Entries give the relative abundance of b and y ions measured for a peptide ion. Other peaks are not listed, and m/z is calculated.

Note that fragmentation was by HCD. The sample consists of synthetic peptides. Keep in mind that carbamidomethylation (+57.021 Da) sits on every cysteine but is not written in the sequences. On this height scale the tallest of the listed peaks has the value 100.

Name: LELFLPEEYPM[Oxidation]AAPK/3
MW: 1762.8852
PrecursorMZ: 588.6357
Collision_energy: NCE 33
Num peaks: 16
147.113 44 y1
243.134 100 b2
244.166 62 y2
315.203 18 y3
315.668 49 y6^2
356.218 52 b3
386.240 13 y4
503.286 33 b4
533.275 7 y5
574.768 13 y10^2
616.370 22 b5
630.328 85 y6
793.391 19 y7
922.434 11 y8
1051.476 9 y9
1148.529 8 y10

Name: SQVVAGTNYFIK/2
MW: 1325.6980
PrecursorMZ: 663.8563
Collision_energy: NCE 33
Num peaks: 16
147.113 9 y1
216.098 100 b2
260.197 4 y2
315.166 42 b3
407.265 8 y3
414.235 4 b4
485.272 1 b5
542.293 6 b6
570.329 6 y4
684.372 4 y5
785.419 4 y6
842.441 24 y7
913.478 43 y8
1012.546 36 y9
1111.615 22 y10
1180.600 1 b11

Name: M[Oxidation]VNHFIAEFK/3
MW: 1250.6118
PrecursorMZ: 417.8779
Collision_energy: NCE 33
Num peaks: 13
147.113 72 y1
247.111 8 b2
294.181 100 y2
361.154 27 b3
415.205 5 b7^2
423.224 13 y3
494.261 61 y4
498.213 7 b4
503.261 4 y8^2
553.260 5 b9^2
607.345 26 y5
645.281 5 b5
754.413 14 y6

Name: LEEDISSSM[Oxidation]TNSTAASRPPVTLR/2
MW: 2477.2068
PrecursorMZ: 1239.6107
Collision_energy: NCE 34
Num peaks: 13
175.119 54 y1
243.134 15 b2
288.203 14 y2
372.177 8 b3
487.203 41 b4
585.372 8 y5
600.288 6 b5
682.425 100 y6
685.381 49 y13^2
687.320 7 b6
735.905 17 y14^2
838.526 7 y7
996.513 36 y19^2

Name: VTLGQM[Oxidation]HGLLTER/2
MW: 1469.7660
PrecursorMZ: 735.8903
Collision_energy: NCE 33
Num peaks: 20
175.119 81 y1
201.123 38 b2
304.162 11 y2
371.229 10 b4
405.209 76 y3
413.233 17 y7^2
486.750 9 y8^2
518.293 47 y4
579.290 59 y10^2
631.377 19 y5
635.832 46 y11^2
686.356 45 y12^2
688.399 100 y6
825.458 97 y7
840.403 9 b8
972.493 23 y8
1066.571 18 b10
1100.552 11 y9
1157.573 26 y10
1270.657 18 y11

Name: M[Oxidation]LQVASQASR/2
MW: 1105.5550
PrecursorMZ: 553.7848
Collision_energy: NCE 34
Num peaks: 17
175.119 18 y1
261.127 25 b2
262.151 5 y2
274.643 1 y5^2
310.162 1 y6^2
333.188 8 y3
389.185 44 b3
461.247 8 y4
488.254 5 b4
548.279 36 y5
559.291 1 b5
619.316 96 y6
718.384 90 y7
774.381 2 b7
846.443 100 y8
932.451 1 b9
959.527 13 y9

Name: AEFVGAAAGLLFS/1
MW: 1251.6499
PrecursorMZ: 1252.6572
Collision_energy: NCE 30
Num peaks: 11
201.087 23 b2
253.118 12 y2
348.155 66 b3
447.224 17 b4
504.245 29 b5
575.282 55 b6
646.320 84 b7
717.357 46 b8
774.378 100 b9
887.462 55 b10
1000.546 17 b11

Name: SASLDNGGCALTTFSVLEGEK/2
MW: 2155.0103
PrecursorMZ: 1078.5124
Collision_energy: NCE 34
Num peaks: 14
147.113 58 y1
159.076 27 b2
246.108 42 b3
333.177 61 y3
462.219 38 y4
575.304 78 y5
674.372 24 y6
761.404 53 y7
908.472 46 y8
1009.520 52 y9
1110.568 100 y10
1223.652 42 y11
1294.689 42 y12
1568.762 24 y15

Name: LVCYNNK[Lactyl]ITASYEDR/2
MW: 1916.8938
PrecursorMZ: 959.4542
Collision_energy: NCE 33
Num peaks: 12
175.119 60 y1
213.160 24 b2
290.146 22 y2
582.252 11 y4
669.284 36 y5
740.321 39 y6
841.369 100 y7
954.453 82 y8
1154.569 36 y9
1268.612 27 y10
1382.655 35 y11
1545.718 34 y12

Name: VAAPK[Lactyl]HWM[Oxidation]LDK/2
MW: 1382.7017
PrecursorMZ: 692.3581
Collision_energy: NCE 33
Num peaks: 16
147.113 20 y1
171.113 100 b2
242.150 15 b3
262.140 16 y2
375.224 10 y3
522.259 6 y4
523.260 10 y7^2
571.787 65 y8^2
607.305 29 y9^2
642.824 3 y10^2
676.378 3 b6
708.339 15 y5
845.397 24 y6
1045.514 9 y7
1142.566 35 y8
1213.603 10 y9

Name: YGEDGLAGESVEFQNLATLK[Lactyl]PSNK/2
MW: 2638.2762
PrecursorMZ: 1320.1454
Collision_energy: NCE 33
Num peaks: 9
147.113 9 y1
221.092 9 b2
348.188 9 y3
350.135 13 b3
445.241 100 y4
645.357 42 y5
859.488 17 y7
930.525 10 y8
1157.652 27 y10

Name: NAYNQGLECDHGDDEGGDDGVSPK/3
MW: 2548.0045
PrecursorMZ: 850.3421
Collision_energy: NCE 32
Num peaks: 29
147.113 19 y1
186.087 84 b2
244.166 100 y2
331.198 76 y3
349.151 74 b3
430.266 3 y4
463.194 13 b4
487.287 59 y5
591.252 7 b5
602.314 32 y6
692.784 18 y14^2
750.298 6 y15^2
774.363 7 y8
830.313 31 y16^2
831.384 28 y9
894.834 37 y17^2
951.376 20 y18^2
960.427 22 y10
979.887 93 y19^2
1043.916 15 y20^2
1075.454 22 y11
1100.938 54 y21^2
1182.469 30 y22^2
1190.481 9 y12
1217.988 2 y23^2
1247.502 27 y13
1384.561 15 y14
1499.588 4 y15
1659.619 7 y16